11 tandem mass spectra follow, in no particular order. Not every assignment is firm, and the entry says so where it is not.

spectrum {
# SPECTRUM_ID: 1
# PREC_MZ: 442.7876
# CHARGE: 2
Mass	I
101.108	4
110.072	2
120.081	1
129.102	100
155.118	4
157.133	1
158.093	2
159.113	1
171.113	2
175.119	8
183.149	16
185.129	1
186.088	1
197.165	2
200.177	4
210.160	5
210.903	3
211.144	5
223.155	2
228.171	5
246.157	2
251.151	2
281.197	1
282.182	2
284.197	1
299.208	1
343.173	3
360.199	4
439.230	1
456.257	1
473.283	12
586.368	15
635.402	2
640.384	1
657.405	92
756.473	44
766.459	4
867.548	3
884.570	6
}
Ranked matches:
1. KVALLNAR (near certain, 99%)
Mass error: +0.4 ppm | Protein: FMN-dependent NADH:quinone oxidoreductase 1 (azoR1, O35022)
Ions assigned: y1 175.119, y2 246.157, y3 360.199, y4 473.283, y5 586.368, y6 657.405, y7 756.473, b2 228.171, b3 299.208, y1-NH3 158.093, y3-NH3 343.173, y4-NH3 456.257, y6-NH3 640.384, b2-H2O 210.160, b2-NH3 211.144, b3-H2O 281.197, b3-NH3 282.182, a1 101.108, a2 200.177, precursor 884.570, AL-CO internal 157.133, VA internal 171.113, AL internal 185.129, NA internal 186.088, VAL internal 284.197

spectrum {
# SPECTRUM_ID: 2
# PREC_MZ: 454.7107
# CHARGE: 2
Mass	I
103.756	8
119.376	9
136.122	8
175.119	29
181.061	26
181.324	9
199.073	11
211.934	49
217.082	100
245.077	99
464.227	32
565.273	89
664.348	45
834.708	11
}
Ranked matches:
1. DEVTSAMR (near certain, 99%)
Mass error: -0.1 ppm | Protein: DNA polymerase I (polA, O34996)
Ions assigned: y1 175.119, y4 464.227, y5 565.273, y6 664.348, b2 245.077, a2 217.082

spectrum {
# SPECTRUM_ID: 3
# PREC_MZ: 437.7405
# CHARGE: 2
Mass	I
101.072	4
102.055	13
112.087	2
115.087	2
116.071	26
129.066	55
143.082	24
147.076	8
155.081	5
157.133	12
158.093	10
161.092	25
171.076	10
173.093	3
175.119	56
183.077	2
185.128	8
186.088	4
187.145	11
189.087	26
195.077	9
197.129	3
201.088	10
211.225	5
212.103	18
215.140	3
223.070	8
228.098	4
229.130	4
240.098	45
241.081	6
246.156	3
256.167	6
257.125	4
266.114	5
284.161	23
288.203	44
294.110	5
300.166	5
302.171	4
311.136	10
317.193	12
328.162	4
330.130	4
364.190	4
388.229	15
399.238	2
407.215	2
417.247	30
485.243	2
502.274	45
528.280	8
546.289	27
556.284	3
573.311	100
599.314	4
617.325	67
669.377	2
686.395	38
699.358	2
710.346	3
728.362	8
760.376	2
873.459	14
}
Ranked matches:
1. STIANAAAR (near certain, 99%)
Mass error: -0.4 ppm | Protein: Probable adenylyl-sulfate kinase (cysC, O34577)
Ions assigned: y1 175.119, y2 246.156, y3 317.193, y4 388.229, y5 502.274, y6 573.311, y7 686.395, b2 189.087, b3 302.171, y1-NH3 158.093, y2-NH3 229.130, y3-NH3 300.166, y5-NH3 485.243, y6-NH3 556.284, b2-H2O 171.076, b3-H2O 284.161, a2 161.092, AA-CO internal 115.087, AA internal 143.082, IA-CO internal 157.133, IA internal 185.128, AN internal 186.088, TI-CO internal 187.145, TI-H2O internal 197.129, TI internal 215.140, ANA internal 257.125, ANAA internal 328.162, imm R-NH3 112.087

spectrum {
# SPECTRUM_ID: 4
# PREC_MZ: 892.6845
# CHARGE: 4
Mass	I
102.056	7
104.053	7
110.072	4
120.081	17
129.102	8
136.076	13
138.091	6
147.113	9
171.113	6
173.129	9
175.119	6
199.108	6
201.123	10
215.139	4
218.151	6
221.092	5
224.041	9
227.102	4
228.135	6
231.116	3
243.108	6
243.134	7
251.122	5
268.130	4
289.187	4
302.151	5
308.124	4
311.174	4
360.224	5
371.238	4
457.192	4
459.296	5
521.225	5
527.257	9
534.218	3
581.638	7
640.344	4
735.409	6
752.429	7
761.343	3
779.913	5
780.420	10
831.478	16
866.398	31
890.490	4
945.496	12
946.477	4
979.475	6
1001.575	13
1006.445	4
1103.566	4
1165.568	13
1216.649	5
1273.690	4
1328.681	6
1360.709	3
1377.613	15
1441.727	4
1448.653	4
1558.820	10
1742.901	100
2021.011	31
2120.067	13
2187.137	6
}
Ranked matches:
1. YGSPETEEISLNGAVMFPGFVDSHLHLIGHGEK (very likely, 90%)
Mass error: -1.4 ppm | Protein: Putative amidohydrolase YtcJ (ytcJ, O34355)
Ions assigned: y1 147.113, y5 527.257, y6 640.344, y8 890.490, y16 1742.901, y16(3+) 581.638, y17(2+) 945.496, y18 2021.011, y19 2120.067, b2 221.092, b3 308.124, b5 534.218, b9 1006.445, b13 1377.613, b14 1448.653, y1-H2O 129.102, y7-H2O 735.409, AV internal 171.113, IS-CO internal 173.129, PE-CO internal 199.108, IS internal 201.123, EI-CO internal 215.139, PE internal 227.102, LN internal 228.135, VM internal 231.116, NGA internal 243.108, EI internal 243.134, FPG internal 302.151, PETE internal 457.192, imm E 102.056, imm M 104.053, imm H 110.072, imm F 120.081, imm Y 136.076

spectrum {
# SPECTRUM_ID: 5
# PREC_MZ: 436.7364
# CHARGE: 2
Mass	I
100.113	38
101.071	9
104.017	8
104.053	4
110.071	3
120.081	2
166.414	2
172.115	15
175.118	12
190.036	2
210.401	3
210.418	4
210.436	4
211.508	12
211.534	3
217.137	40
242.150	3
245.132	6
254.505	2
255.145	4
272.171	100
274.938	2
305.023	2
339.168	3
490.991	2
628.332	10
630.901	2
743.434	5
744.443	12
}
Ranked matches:
1. MIQIDPR (likely, 80%)
Ions assigned: y1 175.118, y2 272.171, y5 628.332, b2 245.132, y2-NH3 255.145, a2 217.137, IQ internal 242.150, imm Q 101.071, imm M 104.053

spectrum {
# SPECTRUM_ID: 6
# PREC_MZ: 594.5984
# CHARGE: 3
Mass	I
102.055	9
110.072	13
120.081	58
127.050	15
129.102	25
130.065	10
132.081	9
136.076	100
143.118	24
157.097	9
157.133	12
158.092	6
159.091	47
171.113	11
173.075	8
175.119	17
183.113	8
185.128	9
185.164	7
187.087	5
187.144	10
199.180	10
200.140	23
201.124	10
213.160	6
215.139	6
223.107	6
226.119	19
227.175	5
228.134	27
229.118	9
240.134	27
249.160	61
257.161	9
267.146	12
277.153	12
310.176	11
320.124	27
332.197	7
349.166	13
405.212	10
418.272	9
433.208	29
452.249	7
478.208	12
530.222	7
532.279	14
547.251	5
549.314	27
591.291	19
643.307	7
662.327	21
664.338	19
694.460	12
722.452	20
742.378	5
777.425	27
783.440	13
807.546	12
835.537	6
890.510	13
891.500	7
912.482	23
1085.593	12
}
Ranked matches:
1. QEDVEFEGWAIEC[+71.0371]R (very likely, 90%)
Protein: Biotin carboxylase 1 (accC1, P49787)
Ions assigned: y1 175.119, y2 349.166, y3 478.208, y4 591.291, y5 662.327, y1-NH3 158.092, imm E 102.055, imm F 120.081, imm W 159.091

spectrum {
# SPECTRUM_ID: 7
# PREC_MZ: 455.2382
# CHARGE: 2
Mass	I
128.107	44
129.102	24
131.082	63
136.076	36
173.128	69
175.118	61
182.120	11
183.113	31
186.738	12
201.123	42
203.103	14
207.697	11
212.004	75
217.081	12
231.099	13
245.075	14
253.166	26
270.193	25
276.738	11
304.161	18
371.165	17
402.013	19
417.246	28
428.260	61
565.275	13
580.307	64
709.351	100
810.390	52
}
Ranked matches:
1. VTEYIER (near certain, 99%)
Mass error: +1.6 ppm | Protein: Uncharacterized protein YuxH (yuxH, P14203)
Ions assigned: y1 175.118, y2 304.161, y3 417.246, y4 580.307, y5 709.351, y6 810.390, b2 201.123, b2-H2O 183.113, a2 173.128, TE-CO internal 203.103, TE internal 231.099, imm Y 136.076

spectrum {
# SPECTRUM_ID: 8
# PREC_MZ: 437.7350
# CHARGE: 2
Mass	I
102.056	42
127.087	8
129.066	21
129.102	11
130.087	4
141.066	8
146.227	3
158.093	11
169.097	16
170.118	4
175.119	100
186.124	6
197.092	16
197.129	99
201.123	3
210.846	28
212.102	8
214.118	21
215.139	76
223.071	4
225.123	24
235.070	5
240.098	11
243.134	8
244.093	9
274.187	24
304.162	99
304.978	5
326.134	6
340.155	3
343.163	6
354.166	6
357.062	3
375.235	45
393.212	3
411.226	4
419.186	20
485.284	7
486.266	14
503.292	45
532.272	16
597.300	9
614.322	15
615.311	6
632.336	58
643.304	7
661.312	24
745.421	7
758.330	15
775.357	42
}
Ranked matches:
1. ELEQTVR (near certain, 99%)
Mass error: -0.2 ppm | Protein: Heptaprenyl diphosphate synthase component 2 (hepT, P31114)
Ions assigned: y1 175.119, y2 274.187, y3 375.235, y4 503.292, y5 632.336, y6 745.421, b2 243.134, y1-NH3 158.093, y4-H2O 485.284, y4-NH3 486.266, y5-H2O 614.322, y5-NH3 615.311, b2-H2O 225.123, b3-H2O 354.166, a1 102.056, a2 215.139, TV internal 201.123

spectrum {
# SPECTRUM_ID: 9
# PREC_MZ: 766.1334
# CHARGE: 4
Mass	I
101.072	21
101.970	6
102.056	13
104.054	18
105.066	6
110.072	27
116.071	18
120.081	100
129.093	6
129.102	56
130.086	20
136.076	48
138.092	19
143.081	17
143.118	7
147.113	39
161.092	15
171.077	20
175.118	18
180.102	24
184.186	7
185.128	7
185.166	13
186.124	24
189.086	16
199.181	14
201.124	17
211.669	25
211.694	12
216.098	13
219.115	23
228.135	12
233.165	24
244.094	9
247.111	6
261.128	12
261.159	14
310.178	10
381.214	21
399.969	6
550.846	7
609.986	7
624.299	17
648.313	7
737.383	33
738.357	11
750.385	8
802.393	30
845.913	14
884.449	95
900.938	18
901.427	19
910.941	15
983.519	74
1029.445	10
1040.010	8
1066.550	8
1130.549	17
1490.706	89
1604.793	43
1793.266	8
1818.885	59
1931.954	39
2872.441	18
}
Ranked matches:
1. VTDHYEGLRFNTGISQLM(ox)VFINEAYK (near certain, 99%)
Mass error: +1.0 ppm | Protein: Leucine--tRNA ligase (leuS, P36430)
Ions assigned: y1 147.113, y2 310.178, y3 381.214, y5 624.299, y6 737.383, y7 884.449, y8 983.519, y9 1130.549, b2 201.124, b13 1490.706, b14(2+) 802.393, b15(2+) 845.913, b16 1818.885, b17 1931.954, b18(2+) 1040.010, y1-H2O 129.102, y1-NH3 130.086, b16-H2O(2+) 900.938, b16-NH3(2+) 901.427, NT internal 216.098, M(ox)V-CO internal 219.115, IN internal 228.135, FI-CO internal 233.165, NE internal 244.094, M(ox)V internal 247.111, LM(ox) internal 261.128, FI internal 261.159, imm Q 101.072, imm E 102.056, imm M 104.054, imm H 110.072, imm F 120.081, imm Y 136.076

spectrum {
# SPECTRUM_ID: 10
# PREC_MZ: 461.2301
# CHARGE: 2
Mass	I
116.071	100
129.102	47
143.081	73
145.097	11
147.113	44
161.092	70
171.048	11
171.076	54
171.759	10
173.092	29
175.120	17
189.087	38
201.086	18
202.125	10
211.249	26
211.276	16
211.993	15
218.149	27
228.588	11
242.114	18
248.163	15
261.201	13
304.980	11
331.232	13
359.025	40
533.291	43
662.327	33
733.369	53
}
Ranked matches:
1. STAESDLAK (near certain, 99%)
Mass error: +0.6 ppm | Protein: Cytochrome c oxidase subunit 2 (ctaC, P24011)
Ions assigned: y1 147.113, y2 218.149, y3 331.232, y5 533.291, y7 733.369, b2 189.087, y1-H2O 129.102, b2-H2O 171.076, b3-H2O 242.114, a2 161.092, TA-CO internal 145.097, TA internal 173.092, AE internal 201.086

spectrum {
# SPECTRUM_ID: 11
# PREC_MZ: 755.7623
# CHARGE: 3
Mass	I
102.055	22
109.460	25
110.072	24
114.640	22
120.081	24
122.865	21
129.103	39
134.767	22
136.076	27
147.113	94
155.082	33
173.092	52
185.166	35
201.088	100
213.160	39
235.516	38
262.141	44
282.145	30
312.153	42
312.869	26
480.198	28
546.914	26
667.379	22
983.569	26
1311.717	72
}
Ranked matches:
1. EAVDTLIVIPNDRILEIVDK (very likely, 90%)
Mass error: +1.0 ppm | Protein: Cell division protein FtsZ (ftsZ, P17865)
Ions assigned: y1 147.113, y2 262.141, y11 1311.717, y17(2+) 983.569, b2 201.088, y1-H2O 129.103, b3-H2O 282.145, a1 102.055, a2 173.092, IV-CO internal 185.166, IV internal 213.160

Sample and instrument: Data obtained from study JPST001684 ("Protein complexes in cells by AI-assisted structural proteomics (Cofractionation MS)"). The analysed material came from Bacillus subtilis subsp. subtilis str. 168. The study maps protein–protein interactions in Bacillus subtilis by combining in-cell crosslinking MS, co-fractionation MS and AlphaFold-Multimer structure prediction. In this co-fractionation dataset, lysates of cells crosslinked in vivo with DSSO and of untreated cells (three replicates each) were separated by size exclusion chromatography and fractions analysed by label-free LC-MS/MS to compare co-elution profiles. For digestion, trypsin was used. Recorded on Q Exactive.